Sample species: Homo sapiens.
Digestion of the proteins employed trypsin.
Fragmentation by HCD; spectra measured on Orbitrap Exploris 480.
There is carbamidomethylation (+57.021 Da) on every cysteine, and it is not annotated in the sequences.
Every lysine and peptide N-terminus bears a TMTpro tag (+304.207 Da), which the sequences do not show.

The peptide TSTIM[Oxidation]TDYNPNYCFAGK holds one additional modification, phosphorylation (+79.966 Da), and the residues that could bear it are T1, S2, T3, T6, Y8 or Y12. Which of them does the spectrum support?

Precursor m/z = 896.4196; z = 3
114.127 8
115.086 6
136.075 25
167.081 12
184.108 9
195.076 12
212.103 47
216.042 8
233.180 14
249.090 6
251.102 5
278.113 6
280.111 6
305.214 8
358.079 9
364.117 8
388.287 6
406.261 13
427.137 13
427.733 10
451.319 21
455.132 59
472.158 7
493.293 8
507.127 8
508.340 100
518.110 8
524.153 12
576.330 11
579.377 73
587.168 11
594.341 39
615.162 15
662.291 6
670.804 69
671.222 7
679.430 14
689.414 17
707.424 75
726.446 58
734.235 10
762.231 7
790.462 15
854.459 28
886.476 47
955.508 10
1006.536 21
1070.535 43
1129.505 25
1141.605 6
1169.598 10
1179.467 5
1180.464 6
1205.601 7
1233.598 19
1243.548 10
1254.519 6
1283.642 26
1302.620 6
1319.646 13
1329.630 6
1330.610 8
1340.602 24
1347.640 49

Ion evidence (y8^2 at 670.804, y6 at 1129.505 and b9 at 1347.640) fits Y12, not Y8. A modification at Y12 accounts for y8^2 at 670.804, b7 at 1070.535 and b9 at 1347.640, whereas one at T6 does not. On the basis of y8^2 at 670.804, b4 at 707.424 and b9 at 1347.640, the site that fits is Y12, not T3. Y12 is the site: TSTIM[Oxidation]TDYNPNY[Phospho]CFAGK.

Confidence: 0.99
Marked peaks:
  136.075 Y immonium
  184.108 internal NP-CO
  212.103 internal NP
  216.042 Y(ph) immonium
  249.090 internal M[Oxidation]T
  278.113 internal YN
  305.214 intact tag
  358.079 internal NY[Phospho]
  364.117 internal M[Oxidation]TD
  406.261 b1
  451.319 y1
  455.132 internal PNY[Phospho]
  493.293 b2
  508.340 y2
  518.110 internal NY[Phospho]C
  576.330 b3-H2O
  579.377 y3
  594.341 b3
  615.162 internal PNY[Phospho]C
  662.291 y8-NH3^2
  670.804 y8^2
  679.430 a4
  689.414 b4-H2O
  707.424 b4
  726.446 y4
  762.231 internal PNY[Phospho]CF
  790.462 b5-CH4SO
  854.459 b5
  886.476 y5
  955.508 b6
  1006.536 b7-CH4SO
  1070.535 b7
  1129.505 y6
  1169.598 b8-CH4SO
  1205.601 a8
  1233.598 b8
  1243.548 y7
  1283.642 b9-CH4SO
  1319.646 a9
  1329.630 b9-H2O
  1330.610 b9-NH3
  1340.602 y8
  1347.640 b9